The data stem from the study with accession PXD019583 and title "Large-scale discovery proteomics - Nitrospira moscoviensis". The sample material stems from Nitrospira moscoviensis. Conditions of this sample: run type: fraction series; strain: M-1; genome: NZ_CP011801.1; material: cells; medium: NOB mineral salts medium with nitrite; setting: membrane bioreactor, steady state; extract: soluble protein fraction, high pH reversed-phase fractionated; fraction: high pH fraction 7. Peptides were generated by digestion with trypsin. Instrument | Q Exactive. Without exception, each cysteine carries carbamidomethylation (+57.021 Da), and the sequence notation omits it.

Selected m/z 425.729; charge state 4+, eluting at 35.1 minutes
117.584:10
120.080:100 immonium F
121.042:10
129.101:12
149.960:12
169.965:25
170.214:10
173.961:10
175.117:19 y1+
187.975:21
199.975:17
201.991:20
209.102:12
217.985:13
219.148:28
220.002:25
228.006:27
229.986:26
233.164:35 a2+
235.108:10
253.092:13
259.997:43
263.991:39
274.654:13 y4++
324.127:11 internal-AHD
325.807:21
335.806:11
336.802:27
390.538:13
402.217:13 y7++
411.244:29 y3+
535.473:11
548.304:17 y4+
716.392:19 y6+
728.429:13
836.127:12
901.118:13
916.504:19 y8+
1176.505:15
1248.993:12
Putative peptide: LFVTAHDISPAHHVR 90%
Chemical formula: C77H118N24O20
Theoretical neutral mass: 1698.8954 Da
Share of listed intensity explained: 34%
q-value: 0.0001
Source protein: Vitamin B12-dependent ribonucleotide reductase (nrdZ, A0A0K2GB93)
Organism: Nitrospira moscoviensis
Order taken from the database: L1-D7, P10-A11, H13-V14